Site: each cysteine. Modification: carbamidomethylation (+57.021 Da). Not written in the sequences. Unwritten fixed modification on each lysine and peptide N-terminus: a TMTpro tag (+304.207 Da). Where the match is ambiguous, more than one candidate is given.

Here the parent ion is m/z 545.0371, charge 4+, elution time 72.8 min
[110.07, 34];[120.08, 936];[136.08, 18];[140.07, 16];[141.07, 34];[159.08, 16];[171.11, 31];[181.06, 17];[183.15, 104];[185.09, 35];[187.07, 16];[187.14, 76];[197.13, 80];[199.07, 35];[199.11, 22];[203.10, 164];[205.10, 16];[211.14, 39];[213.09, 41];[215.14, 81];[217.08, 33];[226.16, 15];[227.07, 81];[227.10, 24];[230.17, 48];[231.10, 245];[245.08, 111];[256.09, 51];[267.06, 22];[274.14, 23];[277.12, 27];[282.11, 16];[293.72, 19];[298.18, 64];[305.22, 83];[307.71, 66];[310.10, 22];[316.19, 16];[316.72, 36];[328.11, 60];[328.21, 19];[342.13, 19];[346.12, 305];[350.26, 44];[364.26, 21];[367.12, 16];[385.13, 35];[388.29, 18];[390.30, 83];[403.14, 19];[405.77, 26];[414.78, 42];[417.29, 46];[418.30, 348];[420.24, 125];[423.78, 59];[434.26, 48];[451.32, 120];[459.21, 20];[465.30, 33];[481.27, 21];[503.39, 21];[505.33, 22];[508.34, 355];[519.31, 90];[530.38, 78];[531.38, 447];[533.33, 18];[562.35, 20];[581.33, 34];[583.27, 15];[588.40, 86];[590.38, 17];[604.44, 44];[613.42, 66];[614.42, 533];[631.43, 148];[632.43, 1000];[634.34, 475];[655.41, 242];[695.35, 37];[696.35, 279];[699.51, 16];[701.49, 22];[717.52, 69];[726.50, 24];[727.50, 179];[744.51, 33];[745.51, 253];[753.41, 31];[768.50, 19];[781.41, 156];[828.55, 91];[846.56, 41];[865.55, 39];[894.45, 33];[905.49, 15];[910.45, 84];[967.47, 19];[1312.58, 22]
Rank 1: DVDFEGTDEPIFGK
Probability: 99%
Modifications: only the fixed ones; Molecular formula: C86[13C]14H151N17[15N]4O32; Calculated monoisotopic mass: 2176.1185 Da; Error: +0.4 ppm; Explained intensity: 34%; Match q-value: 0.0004; Species: Homo sapiens; Measured neutral mass: 2176.119 Da; Order not shown by the fragments: T7-E9
Matched peaks: imm F (120.08) | y1^2 (226.16) | whole tag (305.22) | TDE-H2O internal (328.11) | y3^2 (328.21) | DEP internal (342.13) | TDE internal (346.12) | EGTD internal (403.14) | b1 (420.24) | y1 (451.32) | y2 (508.34) | b2 (519.31) | b3 (634.34) | y3 (655.41) | a4 (753.41) | y4 (768.50) | b4 (781.41) | y5 (865.55) | b5 (910.45) | b6 (967.47) | b9 (1312.58)

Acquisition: Derived from Homo sapiens. Recorded for this sample: material: cells. Enzymatic digestion was performed using trypsin. Ions fragmented via HCD.